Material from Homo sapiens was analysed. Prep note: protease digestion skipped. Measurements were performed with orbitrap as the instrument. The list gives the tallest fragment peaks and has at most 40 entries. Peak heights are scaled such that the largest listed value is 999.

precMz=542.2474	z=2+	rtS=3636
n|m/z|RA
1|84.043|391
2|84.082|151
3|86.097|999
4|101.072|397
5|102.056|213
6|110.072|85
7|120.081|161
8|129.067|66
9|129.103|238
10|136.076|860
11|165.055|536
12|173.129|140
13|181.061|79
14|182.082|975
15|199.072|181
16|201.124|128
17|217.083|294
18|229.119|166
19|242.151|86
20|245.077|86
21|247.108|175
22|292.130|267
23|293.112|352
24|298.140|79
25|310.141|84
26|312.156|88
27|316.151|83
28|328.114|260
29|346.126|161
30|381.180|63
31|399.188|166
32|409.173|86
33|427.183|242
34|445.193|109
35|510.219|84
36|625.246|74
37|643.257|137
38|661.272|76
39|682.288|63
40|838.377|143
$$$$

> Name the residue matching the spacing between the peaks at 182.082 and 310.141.
A difference of 128.059 is observed; it matches glutamine (Q), residue mass 128.059.

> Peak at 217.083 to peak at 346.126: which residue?
The observed gap, 129.043, agrees with the residue mass of glutamate (E), 129.043.

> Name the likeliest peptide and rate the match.
ESEVESLQY, probability 99%

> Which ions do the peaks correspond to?
182.08 → y1 +Y
310.14 → y2 +Q
217.08 → b2 +ES
346.13 → b3 +E
445.19 → b4 +V
661.27 → b6 +ES
292.13 → y2-H2O
293.11 → y2-NH3
199.07 → b2-H2O
328.11 → b3-H2O
427.18 → b4-H2O
643.26 → b6-H2O
102.06 → a1
173.13 → internal SL-CO
201.12 → internal SL
229.12 → internal EV
242.15 → internal LQ
298.14 → internal SEV-H2O
316.15 → internal SEV
84.04 → immonium E-H2O
86.10 → immonium L/I
101.07 → immonium Q
136.08 → immonium Y